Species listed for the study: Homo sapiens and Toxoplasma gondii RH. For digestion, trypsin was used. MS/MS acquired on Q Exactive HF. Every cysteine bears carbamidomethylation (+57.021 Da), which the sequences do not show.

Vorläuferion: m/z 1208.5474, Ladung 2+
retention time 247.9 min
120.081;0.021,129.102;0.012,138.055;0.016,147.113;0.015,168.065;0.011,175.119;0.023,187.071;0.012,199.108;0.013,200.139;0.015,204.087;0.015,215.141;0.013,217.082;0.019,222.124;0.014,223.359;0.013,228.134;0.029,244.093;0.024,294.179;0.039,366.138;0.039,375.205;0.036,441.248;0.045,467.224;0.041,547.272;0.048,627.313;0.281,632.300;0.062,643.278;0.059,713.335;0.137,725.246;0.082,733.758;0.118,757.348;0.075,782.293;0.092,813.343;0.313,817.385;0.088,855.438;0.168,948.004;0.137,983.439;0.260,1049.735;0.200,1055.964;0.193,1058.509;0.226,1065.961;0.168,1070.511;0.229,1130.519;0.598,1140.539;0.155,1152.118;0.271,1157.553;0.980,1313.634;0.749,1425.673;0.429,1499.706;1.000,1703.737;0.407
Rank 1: TPSPAMQGWCAVFGLGSSDYER, high, 90%
Chemical formula: C105H154N28O34S2
Precursor error: +7.4 ppm
Matched intensity: 26%
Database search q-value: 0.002
From protein: NADPH--hemoprotein reductase (BN1205_070320, B9PQP5)
Residues: 167-188
Ions assigned: 1130.52 y10, 1703.74 y15, 813.34 y7, 983.44 y9, 1065.96 y19(2+), 713.34 b7, 467.22 y3, 375.21 internal-AVFG, 228.13 internal-GLG, 175.12 y1, 120.08 immonium F, 199.11 b2
Probable second peptide in the scan: TDADSESDNSDNNTIFVQGLGEGVSTDQVGEFFK/3 at m/z 1208.21, with 147.11 y1, 217.08 b2, 294.18 y2, 441.25 y3, 627.31 y5, 1070.51 y9, 1157.55 y10, 1313.63 y12, 1499.71 y14